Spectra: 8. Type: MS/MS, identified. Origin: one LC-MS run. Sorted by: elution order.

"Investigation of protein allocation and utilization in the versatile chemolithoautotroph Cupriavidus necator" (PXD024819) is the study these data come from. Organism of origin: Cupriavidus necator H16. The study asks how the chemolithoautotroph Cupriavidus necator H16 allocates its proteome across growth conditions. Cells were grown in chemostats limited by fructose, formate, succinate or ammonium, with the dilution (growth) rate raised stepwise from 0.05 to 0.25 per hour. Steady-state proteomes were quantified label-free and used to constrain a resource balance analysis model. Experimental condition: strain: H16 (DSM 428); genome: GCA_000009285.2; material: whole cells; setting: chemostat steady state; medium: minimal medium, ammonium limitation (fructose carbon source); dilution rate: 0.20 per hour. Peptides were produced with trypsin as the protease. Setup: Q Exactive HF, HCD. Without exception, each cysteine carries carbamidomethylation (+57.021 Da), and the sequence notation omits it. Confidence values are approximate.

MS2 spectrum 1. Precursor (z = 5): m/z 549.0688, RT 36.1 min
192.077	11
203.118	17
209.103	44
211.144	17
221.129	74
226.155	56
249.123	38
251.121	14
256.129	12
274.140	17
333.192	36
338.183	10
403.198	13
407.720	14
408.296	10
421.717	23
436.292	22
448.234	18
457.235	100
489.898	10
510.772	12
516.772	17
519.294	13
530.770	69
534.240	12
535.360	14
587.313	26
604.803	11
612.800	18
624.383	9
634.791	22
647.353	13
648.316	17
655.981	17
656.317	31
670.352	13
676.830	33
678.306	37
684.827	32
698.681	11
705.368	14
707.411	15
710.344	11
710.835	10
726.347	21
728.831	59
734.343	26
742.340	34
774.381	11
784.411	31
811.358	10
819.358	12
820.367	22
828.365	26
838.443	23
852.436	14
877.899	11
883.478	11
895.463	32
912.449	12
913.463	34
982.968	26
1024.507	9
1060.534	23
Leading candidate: TATFMPKPIVGDN(deam)GSGM(ox)HVHQSVWK
Probability: 0.98
Mods: deamidation on N13 and oxidation on M17
Elemental formula: C121H185N33O36S2
Cleavages seen: 15 of 24
Species: Cupriavidus necator
Peaks accounted for:
mz,ion
256.129,b_3-H2O+
274.140,b_3+
333.192,y_2+
403.198,b_4-H2O+
436.292,internal-PKPI
510.772,y_8++
519.294,y_4+
534.240,b_5-H2O+
535.360,internal-PKPIV
612.800,y_10++
647.353,y_5+
656.317,y_11++
684.827,y_12++
710.344,y_13-CH4SO++
742.340,y_13++
774.381,y_21+++
784.411,y_6+
819.358,y_15-H2O++
828.365,y_15++
877.899,y_16++
883.478,y_7+
982.968,y_18++

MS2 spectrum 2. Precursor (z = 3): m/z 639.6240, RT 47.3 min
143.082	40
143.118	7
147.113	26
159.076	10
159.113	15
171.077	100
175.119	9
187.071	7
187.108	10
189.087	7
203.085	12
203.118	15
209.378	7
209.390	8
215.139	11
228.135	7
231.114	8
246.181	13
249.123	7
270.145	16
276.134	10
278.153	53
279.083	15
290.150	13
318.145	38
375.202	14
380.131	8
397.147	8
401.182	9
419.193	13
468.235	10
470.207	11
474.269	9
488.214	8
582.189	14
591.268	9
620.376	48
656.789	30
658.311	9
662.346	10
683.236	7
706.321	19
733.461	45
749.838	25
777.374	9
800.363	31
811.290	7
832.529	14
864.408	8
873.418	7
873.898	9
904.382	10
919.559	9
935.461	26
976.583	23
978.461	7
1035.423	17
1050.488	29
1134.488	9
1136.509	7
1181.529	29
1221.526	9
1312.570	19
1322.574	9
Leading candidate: (+26)-SGFTSVMMDGSLREDMK
Probability: 0.85
Mods: an acetaldehyde adduct on the N-terminus
Cleavages seen: 10 of 16
Peaks accounted for:
mz,ion
143.082,a_2+
147.113,y_1+
159.113,internal-SV-CO
171.077,b_2+
187.108,internal-SV
189.087,internal-TS
231.114,internal-FT-H2O
249.123,internal-FT
278.153,y_2+
290.150,a_3+
318.145,b_3+
401.182,b_4-H2O+
419.193,b_4+
468.235,y_8++
488.214,b_5-H2O+
591.268,y_10++
656.789,y_11++
706.321,y_12++
749.838,y_13++
800.363,y_14++
873.898,y_15++
935.461,y_8+
1050.488,y_9+
1181.529,y_10+
1221.526,b_12-H2O+
1312.570,y_11+

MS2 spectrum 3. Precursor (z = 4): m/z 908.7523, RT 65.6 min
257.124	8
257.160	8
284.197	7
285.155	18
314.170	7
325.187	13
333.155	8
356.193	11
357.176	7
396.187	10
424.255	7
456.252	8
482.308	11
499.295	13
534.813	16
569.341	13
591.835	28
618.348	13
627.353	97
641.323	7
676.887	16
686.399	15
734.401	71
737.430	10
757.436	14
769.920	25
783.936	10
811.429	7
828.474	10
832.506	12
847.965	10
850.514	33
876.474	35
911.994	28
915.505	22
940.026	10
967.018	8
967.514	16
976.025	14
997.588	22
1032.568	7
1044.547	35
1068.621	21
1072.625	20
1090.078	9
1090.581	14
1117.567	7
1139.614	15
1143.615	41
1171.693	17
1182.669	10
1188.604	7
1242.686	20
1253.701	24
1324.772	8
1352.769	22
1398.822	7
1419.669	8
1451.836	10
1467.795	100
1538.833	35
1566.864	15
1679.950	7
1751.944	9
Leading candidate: EIGRLPALFANAVVDLQAGGVAPQVVESAAGFHVVK via the M+2 peak
Probability: 0.99
Mods: none
Elemental formula: C165H265N45O47
Cleavages seen: 25 of 35
Species: Cupriavidus necator
Peaks accounted for:
mz,ion
257.124,internal-ANA
285.155,internal-NAV
314.170,internal-VVD
325.187,b_6-NH3++
333.155,internal-FAN
356.193,internal-ANAV
357.176,internal-DLQ
424.255,internal-PQVV
456.252,b_4+
482.308,y_4+
499.295,b_9++
534.813,b_10++
569.341,b_5+
591.835,b_11++
618.348,b_12-H2O++
627.353,b_12++
676.887,b_13++
686.399,y_6+
734.401,y_14++
737.430,b_7+
757.436,y_7+
769.920,y_15++
783.936,b_15++
828.474,y_8+
832.506,b_8-H2O+
847.965,y_17++
850.514,b_8+
876.474,y_18++
911.994,y_19++
915.505,y_9+
940.026,b_18++
967.018,y_20-H2O++
967.514,y_20-NH3++
976.025,y_20++
997.588,b_9+
1032.568,y_21++
1044.547,y_10+
1068.621,b_10+
1090.078,y_22++
1090.581,y_22++ isotope
1139.614,y_23++
1143.615,y_11+
1182.669,b_11+
1242.686,y_12+
1253.701,b_12+
1324.772,a_13+
1352.769,b_13+
1451.836,b_14+
1467.795,y_14+
1538.833,y_15+
1566.864,b_15+
1679.950,b_16+
1751.944,y_18+

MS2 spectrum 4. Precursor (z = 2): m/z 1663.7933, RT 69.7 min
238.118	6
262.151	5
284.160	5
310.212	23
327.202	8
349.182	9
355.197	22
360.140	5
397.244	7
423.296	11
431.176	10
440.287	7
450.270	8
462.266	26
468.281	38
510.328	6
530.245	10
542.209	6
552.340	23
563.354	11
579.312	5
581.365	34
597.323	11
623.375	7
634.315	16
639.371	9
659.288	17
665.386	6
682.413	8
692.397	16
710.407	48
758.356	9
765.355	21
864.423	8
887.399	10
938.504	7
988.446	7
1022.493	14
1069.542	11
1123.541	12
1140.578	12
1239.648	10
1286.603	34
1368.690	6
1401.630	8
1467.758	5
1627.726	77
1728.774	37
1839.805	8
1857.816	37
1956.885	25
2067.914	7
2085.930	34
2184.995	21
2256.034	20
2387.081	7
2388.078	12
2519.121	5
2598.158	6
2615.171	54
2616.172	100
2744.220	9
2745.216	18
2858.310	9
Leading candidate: ASPVLLEPMMAVEVETPEDYTGTVMGDLSSR via the M+2 peak
Probability: 0.99
Mods: none
Elemental formula: C142H230N34O51S3
Cleavages seen: 22 of 30
Species: Cupriavidus necator
Peaks accounted for:
mz,ion
238.118,b_3-H2O+
262.151,y_2+
284.160,internal-SPV
310.212,internal-PVL
327.202,a_4+
349.182,y_3+
355.197,b_4+
360.140,internal-PMM
397.244,internal-SPVL
423.296,internal-PVLL
431.176,internal-PMMA
440.287,a_5+
450.270,b_5-H2O+
462.266,y_4+
468.281,b_5+
530.245,internal-PMMAV
552.340,internal-PVLLE
563.354,b_6-H2O+
581.365,b_6+
634.315,y_6+
659.288,internal-PMMAVE
682.413,a_7+
692.397,b_7-H2O+
710.407,b_7+
765.355,y_7+
864.423,y_8+
938.504,b_9+
1022.493,y_10+
1069.542,b_10+
1123.541,y_11+
1140.578,b_11+
1239.648,b_12+
1286.603,y_12+
1368.690,b_13+
1401.630,y_13+
1467.758,b_14+
1627.726,y_15+
1728.774,y_16+
1839.805,y_17-H2O+
1857.816,y_17+
1956.885,y_18+
2067.914,y_19-H2O+
2085.930,y_19+
2184.995,y_20+
2256.034,y_21+
2387.081,y_22+
2388.078,y_22+ isotope
2598.158,y_24-NH3+
2615.171,y_24+
2616.172,y_24+ isotope
2744.220,y_25+
2745.216,y_25+ isotope

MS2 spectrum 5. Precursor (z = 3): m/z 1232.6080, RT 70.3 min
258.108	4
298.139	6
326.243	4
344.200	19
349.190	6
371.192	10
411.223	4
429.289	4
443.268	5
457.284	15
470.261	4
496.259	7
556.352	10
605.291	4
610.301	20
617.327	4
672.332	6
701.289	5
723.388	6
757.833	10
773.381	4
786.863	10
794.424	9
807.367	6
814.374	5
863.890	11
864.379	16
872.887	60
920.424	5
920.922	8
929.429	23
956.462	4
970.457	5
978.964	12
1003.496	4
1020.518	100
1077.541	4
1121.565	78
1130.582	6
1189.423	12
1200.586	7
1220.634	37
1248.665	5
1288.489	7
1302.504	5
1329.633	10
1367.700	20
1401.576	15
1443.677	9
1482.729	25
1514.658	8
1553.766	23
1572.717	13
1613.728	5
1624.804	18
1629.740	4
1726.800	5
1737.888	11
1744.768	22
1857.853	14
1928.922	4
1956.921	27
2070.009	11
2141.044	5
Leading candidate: MVILVDEEDRENEGDLVLAADFVTPEAINFMAK via the M+2 peak
Probability: 0.99
Mods: none
Elemental formula: C162H257N39O55S2
Cleavages seen: 23 of 32
Peaks accounted for:
mz,ion
258.108,internal-AAD
298.139,internal-PEA
326.243,internal-VIL
344.200,b_3+
349.190,y_3+
371.192,internal-LAAD
411.223,internal-PEAI
429.289,a_4+
457.284,b_4+
496.259,y_4+
556.352,b_5+
610.301,y_5+
672.332,internal-PEAINF
723.388,y_6+
786.863,b_13++
794.424,y_7+
863.890,b_15-H2O++
864.379,b_15-NH3++
872.887,b_15++
920.424,b_16-H2O++
920.922,b_16-NH3++
929.429,b_16++
970.457,b_17-NH3++
978.964,b_17++
1003.496,y_9-NH3+
1020.518,y_9+
1121.565,y_10+
1200.586,b_10+
1220.634,y_11+
1329.633,b_11+
1367.700,y_12+
1443.677,b_12+
1482.729,y_13+
1553.766,y_14+
1572.717,b_13+
1624.804,y_15+
1629.740,b_14+
1737.888,y_16+
1744.768,b_15+
1857.853,b_16+
1928.922,a_17+
1956.921,b_17+
2070.009,b_18+
2141.044,b_19+

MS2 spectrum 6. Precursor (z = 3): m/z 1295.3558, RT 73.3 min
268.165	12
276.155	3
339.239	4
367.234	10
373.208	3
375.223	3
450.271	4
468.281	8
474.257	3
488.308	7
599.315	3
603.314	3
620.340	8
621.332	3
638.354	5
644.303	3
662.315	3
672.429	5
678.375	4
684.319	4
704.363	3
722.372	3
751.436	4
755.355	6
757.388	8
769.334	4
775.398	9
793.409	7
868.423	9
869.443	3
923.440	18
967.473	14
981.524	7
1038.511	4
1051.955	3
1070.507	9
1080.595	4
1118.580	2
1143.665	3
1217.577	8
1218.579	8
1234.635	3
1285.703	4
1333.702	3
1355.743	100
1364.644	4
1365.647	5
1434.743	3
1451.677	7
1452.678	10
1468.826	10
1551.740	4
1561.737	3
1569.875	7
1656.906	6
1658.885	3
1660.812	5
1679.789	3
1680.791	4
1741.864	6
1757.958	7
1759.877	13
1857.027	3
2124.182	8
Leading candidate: STAITFTAPDIAEN(deam)GAVVPVAVTSTIPDTEQIAILVEK via the M+1 peak
Probability: 0.90
Mods: deamidation on N14
Elemental formula: C173H284N40O60
Cleavages seen: 19 of 37
Species: Cupriavidus necator
Peaks accounted for:
mz,ion
268.165,internal-PVA
276.155,y_2+
367.234,internal-AVVP
373.208,b_4+
375.223,y_3+
468.281,internal-PVAVT
474.257,b_5+
488.308,y_4+
603.314,b_6-H2O+
672.429,y_6+
678.375,y_12++
684.319,internal-PDTEQI
704.363,b_7-H2O+
722.372,b_7+
775.398,b_8-H2O+
793.409,b_8+
1118.580,b_11+
1143.665,y_10+
1355.743,y_12+
1468.826,y_13+
1561.737,b_16+
1569.875,y_14+
1656.906,y_15+
1660.812,b_17+
1741.864,b_18-H2O+
1757.958,y_16+
1759.877,b_18+
1857.027,y_17+
2124.182,y_20+

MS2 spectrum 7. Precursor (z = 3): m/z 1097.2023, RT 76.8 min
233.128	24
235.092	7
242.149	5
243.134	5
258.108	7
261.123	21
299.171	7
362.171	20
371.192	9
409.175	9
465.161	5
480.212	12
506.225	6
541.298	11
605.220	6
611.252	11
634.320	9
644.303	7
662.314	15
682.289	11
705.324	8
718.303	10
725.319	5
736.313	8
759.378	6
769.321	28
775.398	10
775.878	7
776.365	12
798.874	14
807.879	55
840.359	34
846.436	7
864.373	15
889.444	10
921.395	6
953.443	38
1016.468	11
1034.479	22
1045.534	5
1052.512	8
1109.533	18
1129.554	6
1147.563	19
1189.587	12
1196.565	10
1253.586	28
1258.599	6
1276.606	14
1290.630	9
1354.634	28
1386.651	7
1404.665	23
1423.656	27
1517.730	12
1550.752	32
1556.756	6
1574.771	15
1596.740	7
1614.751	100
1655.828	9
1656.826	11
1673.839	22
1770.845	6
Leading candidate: YGEDGTIQGLLEQLGVPYTGSGVLASAMAM(ox)DK via the M+2 peak
Probability: 0.99
Mods: oxidation on M30
Elemental formula: C142H227N35O50S2
Cleavages seen: 23 of 31
Species: Cupriavidus necator
Peaks accounted for:
mz,ion
233.128,internal-PY-CO
242.149,internal-IQ
243.134,internal-LE
258.108,internal-EQ
261.123,internal-PY
299.171,internal-IQG
362.171,internal-PYT
371.192,internal-LEQ
409.175,y_3+
465.161,b_4+
480.212,y_4+
506.225,internal-PYTGS
605.220,b_6-H2O+
611.252,y_5+
682.289,y_6+
705.324,y_7-CH4SO+
718.303,b_7-H2O+
736.313,b_7+
769.321,y_7+
775.878,y_16-CH4SO++
776.365,y_8-CH4SO+
798.874,y_16-H2O++
807.879,y_16++
840.359,y_8+
864.373,b_8+
889.444,y_9-CH4SO+
921.395,b_9+
953.443,y_9+
1016.468,b_10-H2O+
1034.479,b_10+
1045.534,y_11-CH4SO+
1052.512,y_10+
1109.533,y_11+
1129.554,b_11-H2O+
1147.563,b_11+
1189.587,y_13-CH4SO+
1196.565,y_12+
1253.586,y_13+
1258.599,b_12-H2O+
1276.606,b_12+
1290.630,y_14-CH4SO+
1354.634,y_14+
1386.651,b_13-H2O+
1404.665,b_13+
1550.752,y_16-CH4SO+
1556.756,b_15-H2O+
1574.771,b_15+
1596.740,y_16-H2O+
1614.751,y_16+
1655.828,b_16-H2O+
1656.826,b_16-NH3+
1673.839,b_16+
1770.845,y_18+

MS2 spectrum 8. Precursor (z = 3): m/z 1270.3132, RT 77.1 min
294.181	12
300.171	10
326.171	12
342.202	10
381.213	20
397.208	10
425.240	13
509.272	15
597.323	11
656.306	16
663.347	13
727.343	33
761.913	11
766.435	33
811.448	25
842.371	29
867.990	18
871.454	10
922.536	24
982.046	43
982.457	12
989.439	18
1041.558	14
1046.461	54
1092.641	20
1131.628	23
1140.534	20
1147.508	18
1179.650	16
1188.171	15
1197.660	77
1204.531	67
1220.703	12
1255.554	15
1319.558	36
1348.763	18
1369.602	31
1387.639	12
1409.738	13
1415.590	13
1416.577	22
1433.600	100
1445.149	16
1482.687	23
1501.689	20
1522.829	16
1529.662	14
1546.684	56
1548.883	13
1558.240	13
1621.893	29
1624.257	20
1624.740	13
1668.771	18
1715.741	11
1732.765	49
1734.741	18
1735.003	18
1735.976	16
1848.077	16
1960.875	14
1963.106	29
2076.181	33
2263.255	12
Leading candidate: EALTSLQQGLRPDIVLLDIWLNDGTGFDAM(ox)QSFK via the M+1 peak
Probability: 0.99
Mods: oxidation on M30
Elemental formula: C170H267N43O54S
Cleavages seen: 23 of 33
Species: Cupriavidus necator
Peaks accounted for:
mz,ion
294.181,y_2+
300.171,internal-IW
326.171,internal-PDI
342.202,internal-LLD
381.213,y_3+
397.208,b_4-H2O+
425.240,internal-PDIV
509.272,y_4+
597.323,b_6-H2O+
656.306,y_5+
663.347,y_6-CH4SO+
727.343,y_6+
761.913,b_14++
811.448,b_15++
842.371,y_7+
867.990,b_16++
871.454,b_8+
982.046,b_18++
982.457,y_9-CH4SO+
989.439,y_8+
1041.558,b_10+
1046.461,y_9+
1131.628,b_20++
1140.534,y_11-CH4SO+
1147.508,y_10+
1179.650,b_11-H2O+
1188.171,b_21++
1197.660,b_11+
1204.531,y_11+
1255.554,y_12-CH4SO+
1319.558,y_12+
1369.602,y_13-CH4SO+
1409.738,b_13+
1415.590,y_13-H2O+
1416.577,y_13-NH3+
1433.600,y_13+
1482.687,y_14-CH4SO+
1522.829,b_14+
1529.662,y_14-NH3+
1546.684,y_14+
1621.893,b_15+
1668.771,y_15-CH4SO+
1715.741,y_15-NH3+
1732.765,y_15+
1960.875,y_17+
2076.181,b_19+